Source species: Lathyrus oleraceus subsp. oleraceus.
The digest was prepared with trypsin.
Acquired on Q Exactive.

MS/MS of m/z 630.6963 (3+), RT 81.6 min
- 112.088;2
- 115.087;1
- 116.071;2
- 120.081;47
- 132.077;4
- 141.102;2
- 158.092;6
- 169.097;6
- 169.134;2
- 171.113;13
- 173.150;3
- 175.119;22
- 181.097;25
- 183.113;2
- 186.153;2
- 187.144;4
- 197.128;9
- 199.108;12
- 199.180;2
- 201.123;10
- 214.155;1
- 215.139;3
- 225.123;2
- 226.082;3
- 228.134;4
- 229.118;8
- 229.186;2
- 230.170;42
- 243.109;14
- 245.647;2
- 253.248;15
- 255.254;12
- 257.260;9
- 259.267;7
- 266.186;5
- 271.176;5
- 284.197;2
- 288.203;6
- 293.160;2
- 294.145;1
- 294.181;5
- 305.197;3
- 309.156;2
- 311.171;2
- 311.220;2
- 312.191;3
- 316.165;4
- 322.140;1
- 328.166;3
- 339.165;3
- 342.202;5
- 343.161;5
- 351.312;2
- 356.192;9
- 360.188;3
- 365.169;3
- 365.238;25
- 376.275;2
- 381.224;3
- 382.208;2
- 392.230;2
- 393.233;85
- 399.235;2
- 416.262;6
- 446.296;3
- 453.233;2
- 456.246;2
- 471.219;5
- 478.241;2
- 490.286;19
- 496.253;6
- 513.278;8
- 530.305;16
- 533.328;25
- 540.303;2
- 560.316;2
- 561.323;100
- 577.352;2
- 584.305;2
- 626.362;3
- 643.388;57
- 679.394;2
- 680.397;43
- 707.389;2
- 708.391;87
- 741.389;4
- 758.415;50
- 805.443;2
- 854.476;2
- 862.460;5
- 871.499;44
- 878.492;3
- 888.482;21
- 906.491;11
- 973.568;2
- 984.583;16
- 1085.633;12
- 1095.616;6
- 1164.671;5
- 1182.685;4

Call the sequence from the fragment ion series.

In neutral form, the 3+ precursor at m/z 630.6963 has a mass of 1889.067 Da.

From a start of water plus a proton (19.018), the y ions read from the C-terminal end:
y1 175.119: +156.101 = R
y2 288.203: +113.084 = L/I
y3 416.262: +128.059 = Q
y4 530.305: +114.043 = N
y5 643.388: +113.083 = L/I
y6 758.415: +115.027 = D
y7 871.499: +113.084 = L/I
y8 984.583: +113.084 = L/I
y9 1085.633: +101.050 = T
y10 1182.685: +97.052 = P
Final y -> MH+: 707.39 = a gap that this step does not resolve

b series read N-terminus first; origin at a proton (1.007):
b1 393.233: +392.226 = Y with the terminal +229.16
b2 490.286: +97.053 = P
b3 561.323: +71.037 = A
b4 708.391: +147.068 = F
b5 805.443: +97.052 = P
b6 906.491: +101.048 = T

Matched to [+229.1629]-YPAFPTILDINQIR, 1889.061 Da calc. The ladders do not distinguish L from I.

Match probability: 0.99
Peak annotations: immonium R-NH3 at 112.088; immonium F at 120.081; internal PA-CO at 141.102; y1-NH3+ at 158.092; internal PA at 169.097; internal PT-CO at 171.113; y1+ at 175.119; internal PT-H2O at 181.097; internal TI-CO at 187.144; internal TI-H2O at 197.128; internal PT at 199.108; internal LD-CO at 201.123; internal TI at 215.139; internal IN at 228.134; internal LD at 229.118; intact tag at 230.170; internal NQ at 243.109; y2-NH3+ at 271.176; y2+ at 288.203; internal PTI-H2O at 294.181; internal PTI at 312.191; internal PAF at 316.165; internal ILD at 342.202; internal DIN at 343.161; internal INQ at 356.192; a1+ at 365.238; b1+ at 393.233; y3-NH3+ at 399.235; y3+ at 416.262; internal LDIN at 456.246; internal DINQ at 471.219; b2+ at 490.286; y4-NH3+ at 513.278; y4+ at 530.305; a3+ at 533.328; internal PTILD at 540.303; b3+ at 561.323; y5-NH3+ at 626.362; y5+ at 643.388; a4+ at 680.397; b4+ at 708.391; y6-NH3+ at 741.389; y6+ at 758.415; b5+ at 805.443; y7-NH3+ at 854.476; y7+ at 871.499; a6+ at 878.492; b6-H2O+ at 888.482; b6+ at 906.491; y8+ at 984.583; y9+ at 1085.633; y10-H2O+ at 1164.671; y10+ at 1182.685